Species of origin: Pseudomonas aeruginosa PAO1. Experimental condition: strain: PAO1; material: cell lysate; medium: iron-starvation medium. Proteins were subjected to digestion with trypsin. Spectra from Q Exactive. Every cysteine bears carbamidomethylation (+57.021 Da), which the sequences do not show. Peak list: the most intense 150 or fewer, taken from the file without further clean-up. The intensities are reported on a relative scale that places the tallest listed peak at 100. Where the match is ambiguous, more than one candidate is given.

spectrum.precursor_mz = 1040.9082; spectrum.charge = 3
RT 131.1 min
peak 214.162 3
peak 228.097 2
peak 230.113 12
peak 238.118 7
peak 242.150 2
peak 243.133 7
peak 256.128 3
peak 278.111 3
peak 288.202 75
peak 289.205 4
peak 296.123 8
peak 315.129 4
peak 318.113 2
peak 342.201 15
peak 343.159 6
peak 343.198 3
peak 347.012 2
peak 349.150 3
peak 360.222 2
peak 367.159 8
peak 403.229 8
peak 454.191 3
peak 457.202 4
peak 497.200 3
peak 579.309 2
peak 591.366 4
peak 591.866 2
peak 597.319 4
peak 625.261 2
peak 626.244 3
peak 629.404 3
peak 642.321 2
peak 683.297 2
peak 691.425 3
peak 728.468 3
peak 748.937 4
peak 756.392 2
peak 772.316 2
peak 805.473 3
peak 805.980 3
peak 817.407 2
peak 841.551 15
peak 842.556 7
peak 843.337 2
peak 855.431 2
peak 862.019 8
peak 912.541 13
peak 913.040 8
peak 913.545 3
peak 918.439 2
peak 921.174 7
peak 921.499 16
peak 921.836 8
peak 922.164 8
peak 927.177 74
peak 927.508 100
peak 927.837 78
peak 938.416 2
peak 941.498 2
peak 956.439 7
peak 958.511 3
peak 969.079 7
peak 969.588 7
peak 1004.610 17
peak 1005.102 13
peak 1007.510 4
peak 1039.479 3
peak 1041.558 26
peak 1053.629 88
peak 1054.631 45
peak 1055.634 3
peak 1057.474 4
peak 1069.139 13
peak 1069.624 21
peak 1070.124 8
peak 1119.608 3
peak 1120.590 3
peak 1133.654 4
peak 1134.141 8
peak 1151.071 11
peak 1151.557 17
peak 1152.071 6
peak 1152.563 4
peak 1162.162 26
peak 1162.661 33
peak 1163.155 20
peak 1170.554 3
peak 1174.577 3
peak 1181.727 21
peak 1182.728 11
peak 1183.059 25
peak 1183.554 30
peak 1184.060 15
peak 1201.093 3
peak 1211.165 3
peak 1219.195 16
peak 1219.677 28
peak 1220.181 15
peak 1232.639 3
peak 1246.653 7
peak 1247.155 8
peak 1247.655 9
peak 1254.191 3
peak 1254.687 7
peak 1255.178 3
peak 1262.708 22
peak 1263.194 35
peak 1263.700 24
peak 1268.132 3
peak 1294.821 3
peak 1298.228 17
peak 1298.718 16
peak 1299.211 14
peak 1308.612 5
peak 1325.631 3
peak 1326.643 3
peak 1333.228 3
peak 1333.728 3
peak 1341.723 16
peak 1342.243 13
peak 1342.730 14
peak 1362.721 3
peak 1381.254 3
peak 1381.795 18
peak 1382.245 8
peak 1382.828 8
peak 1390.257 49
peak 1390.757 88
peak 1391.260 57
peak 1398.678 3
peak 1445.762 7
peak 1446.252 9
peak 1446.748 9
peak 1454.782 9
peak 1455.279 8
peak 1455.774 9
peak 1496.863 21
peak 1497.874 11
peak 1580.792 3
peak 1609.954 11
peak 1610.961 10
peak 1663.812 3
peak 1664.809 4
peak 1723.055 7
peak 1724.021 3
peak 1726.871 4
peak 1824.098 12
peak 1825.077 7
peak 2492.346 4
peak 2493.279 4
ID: VLEPSASNGEEALTLIDSLKPDIVLLDIR (prob. 0.99)
Modifications: none | Bonds covered: 24 of 28 | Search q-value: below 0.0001
What each peak is: {"238.118": "int(PSA-H2O)", "243.133": "int(LE)", "256.128": "int(PSA)", "288.202": "y_2", "289.205": "y_2 isotope", "342.201": "b_3", "343.159": "int(PSAS)", "403.229": "y_3", "457.202": "int(PSASN)", "579.309": "b_6-H2O", "591.366": "y_10++", "591.866": "y_10++ isotope", "597.319": "b_6", "629.404": "y_5", "691.425": "y_12++", "728.468": "y_6", "748.937": "y_13++", "805.473": "y_14++", "805.980": "y_14++ isotope", "841.551": "y_7", "842.556": "y_7 isotope", "855.431": "b_9", "862.019": "y_15++", "912.541": "y_16++", "913.040": "y_16++ isotope", "913.545": "y_16++ 2nd isotope", "927.177": "y_26+++", "927.508": "y_26+++ isotope", "927.837": "y_26+++ 2nd isotope", "969.079": "y_17++", "969.588": "y_17++ isotope", "1004.610": "y_18++", "1053.629": "y_9", "1054.631": "y_9 isotope", "1055.634": "y_9 2nd isotope", "1069.139": "y_19++", "1133.654": "y_20++", "1162.162": "y_21++", "1162.661": "y_21++ isotope", "1163.155": "y_21++ 2nd isotope", "1181.727": "y_10", "1182.728": "y_10 isotope", "1219.195": "y_22++", "1246.653": "b_24++", "1247.155": "b_24++ isotope", "1247.655": "b_24++ 2nd isotope", "1254.191": "y_23-NH3++", "1254.687": "y_23-NH3++ isotope", "1255.178": "y_23-NH3++ 2nd isotope", "1262.708": "y_23++", "1294.821": "y_11", "1298.228": "y_24++", "1333.228": "y_25-NH3++", "1333.728": "y_25-NH3++ isotope", "1341.723": "y_25++", "1381.254": "y_26-H2O++", "1390.257": "y_26++", "1390.757": "y_26++ isotope", "1391.260": "y_26++ 2nd isotope", "1398.678": "b_14", "1445.762": "y_27-H2O++", "1446.252": "y_27-H2O++ isotope", "1446.748": "y_27-H2O++ 2nd isotope", "1454.782": "y_27++", "1455.279": "y_27++ isotope", "1455.774": "y_27++ 2nd isotope", "1496.863": "y_13", "1497.874": "y_13 isotope", "1609.954": "y_14", "1610.961": "y_14 isotope", "1723.055": "y_15", "1824.098": "y_16", "2492.346": "b_24"}